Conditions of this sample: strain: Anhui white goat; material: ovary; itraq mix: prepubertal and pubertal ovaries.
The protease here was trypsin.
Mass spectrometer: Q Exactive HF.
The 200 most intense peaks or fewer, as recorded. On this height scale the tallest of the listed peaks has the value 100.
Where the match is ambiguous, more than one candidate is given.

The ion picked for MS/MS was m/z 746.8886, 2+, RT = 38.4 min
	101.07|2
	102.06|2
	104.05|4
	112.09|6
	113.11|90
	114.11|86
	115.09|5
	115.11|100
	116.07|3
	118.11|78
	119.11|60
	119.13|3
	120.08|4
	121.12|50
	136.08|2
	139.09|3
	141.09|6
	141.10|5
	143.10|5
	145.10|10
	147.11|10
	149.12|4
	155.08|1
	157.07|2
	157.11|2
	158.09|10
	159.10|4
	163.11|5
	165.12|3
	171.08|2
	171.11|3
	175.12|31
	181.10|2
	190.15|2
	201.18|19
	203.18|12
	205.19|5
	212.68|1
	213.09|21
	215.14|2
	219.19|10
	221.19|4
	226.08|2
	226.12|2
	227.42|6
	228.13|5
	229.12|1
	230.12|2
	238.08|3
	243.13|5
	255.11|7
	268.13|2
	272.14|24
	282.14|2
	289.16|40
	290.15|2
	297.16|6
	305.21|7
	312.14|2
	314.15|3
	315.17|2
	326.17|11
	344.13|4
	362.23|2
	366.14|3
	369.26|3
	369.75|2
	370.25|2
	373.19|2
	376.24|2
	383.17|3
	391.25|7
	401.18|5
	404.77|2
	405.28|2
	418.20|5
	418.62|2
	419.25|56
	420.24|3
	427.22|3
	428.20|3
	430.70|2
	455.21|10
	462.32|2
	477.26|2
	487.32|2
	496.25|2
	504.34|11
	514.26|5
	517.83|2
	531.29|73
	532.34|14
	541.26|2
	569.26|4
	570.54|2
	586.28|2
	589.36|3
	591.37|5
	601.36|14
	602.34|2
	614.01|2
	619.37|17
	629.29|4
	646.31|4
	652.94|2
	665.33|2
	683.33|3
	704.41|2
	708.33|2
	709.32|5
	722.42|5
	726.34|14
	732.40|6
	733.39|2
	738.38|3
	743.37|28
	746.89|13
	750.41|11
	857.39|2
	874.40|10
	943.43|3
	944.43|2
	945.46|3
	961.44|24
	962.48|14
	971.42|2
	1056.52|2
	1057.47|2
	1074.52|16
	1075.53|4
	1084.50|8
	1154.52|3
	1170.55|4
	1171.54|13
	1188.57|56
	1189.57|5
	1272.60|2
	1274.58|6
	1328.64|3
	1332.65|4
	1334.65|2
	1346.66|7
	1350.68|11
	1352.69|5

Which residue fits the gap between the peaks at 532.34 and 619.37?
Observed difference: 87.03. Matching residue: serine (S). Residue mass: 87.03.

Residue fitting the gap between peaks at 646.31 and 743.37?
For a gap of 97.06, the match is proline (P), with residue mass 97.05.

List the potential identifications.
1. [+304.2054]-NLSMPDLENR | 0.99

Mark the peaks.
mz,ion
102.06,E immonium
104.05,M immonium
112.09,R-NH3 immonium
113.11,reporter
114.11,reporter
115.11,reporter
118.11,reporter
119.11,reporter
121.12,reporter
157.11,y1-H2O+
158.09,y1-NH3+
175.12,y1+
213.09,PD internal
215.14,LE-CO internal
229.12,DL internal
243.13,LE internal
272.14,y2-NH3+
289.16,y2+
305.21,intact tag
326.17,PDL internal
344.13,MPD internal
391.25,a1+
401.18,y3-NH3+
418.20,y3+
419.25,b1+
455.21,PDLE internal
504.34,a2+
514.26,y4-NH3+
531.29,y4+
532.34,b2+
569.26,PDLEN internal
591.37,a3+
601.36,b3-H2O+
602.34,b3-NH3+
619.37,b3+
629.29,y5-NH3+
646.31,y5+
722.42,a4+
726.34,y6-NH3+
732.40,b4-H2O+
733.39,b4-NH3+
738.38,precursor-NH3++
743.37,y6+
746.89,precursor++
750.41,b4+
857.39,y7-NH3+
874.40,y7+
943.43,y8-H2O+
944.43,y8-H2O+ 13C
945.46,b6-NH3+
961.44,y8+
962.48,b6+
1056.52,y9-H2O+
1074.52,y9+
1075.53,y9+ 13C

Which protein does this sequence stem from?
Beta-2-syntrophin (SNTB2, A0A452FXS6), residues 256 to 265 (other genes whose proteins hold it: 2).

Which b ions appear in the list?
b1, b2, b3, b4 and b6.

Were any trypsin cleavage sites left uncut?
No, none.

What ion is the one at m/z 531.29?
m/z: 531.29 | Ion: y4+ | Description: the last 4 residues (LENR), charge 1+